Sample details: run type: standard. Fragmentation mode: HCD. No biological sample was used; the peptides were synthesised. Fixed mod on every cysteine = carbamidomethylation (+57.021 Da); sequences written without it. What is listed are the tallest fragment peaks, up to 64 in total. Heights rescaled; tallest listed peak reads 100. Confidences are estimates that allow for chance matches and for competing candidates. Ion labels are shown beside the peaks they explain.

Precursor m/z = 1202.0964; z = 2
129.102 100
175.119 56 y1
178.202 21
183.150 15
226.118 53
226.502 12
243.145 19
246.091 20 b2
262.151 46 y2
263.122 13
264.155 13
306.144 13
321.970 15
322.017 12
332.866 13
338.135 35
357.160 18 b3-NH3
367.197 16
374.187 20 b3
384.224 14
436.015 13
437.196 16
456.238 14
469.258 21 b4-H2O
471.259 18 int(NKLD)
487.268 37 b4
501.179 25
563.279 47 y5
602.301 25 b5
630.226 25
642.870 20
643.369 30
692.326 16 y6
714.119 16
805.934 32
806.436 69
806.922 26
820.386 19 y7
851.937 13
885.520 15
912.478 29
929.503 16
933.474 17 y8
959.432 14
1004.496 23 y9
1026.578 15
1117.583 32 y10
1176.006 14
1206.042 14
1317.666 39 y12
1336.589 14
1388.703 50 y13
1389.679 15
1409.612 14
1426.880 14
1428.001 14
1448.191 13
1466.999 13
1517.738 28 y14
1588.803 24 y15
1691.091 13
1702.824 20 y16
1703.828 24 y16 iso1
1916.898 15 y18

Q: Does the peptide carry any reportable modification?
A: None.

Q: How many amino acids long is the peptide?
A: A total of 22 residues.

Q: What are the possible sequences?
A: MNKLDVNAEAAEIALQEATESR
Confidence in the match: 99%
Lower-ranked matches: none close

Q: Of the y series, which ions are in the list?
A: y1, y2, y5, y6, y7, y8, y9, y10, y12, y13, y14, y15, y16 and y18.

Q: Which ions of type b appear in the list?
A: b2, b3, b4 and b5.

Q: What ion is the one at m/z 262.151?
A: The ion y2 accounts for m/z 262.151: the last 2 residues (SR), charge 1+.

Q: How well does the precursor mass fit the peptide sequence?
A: Theoretical m/z = 1202.0947, thus error = +1.5 ppm.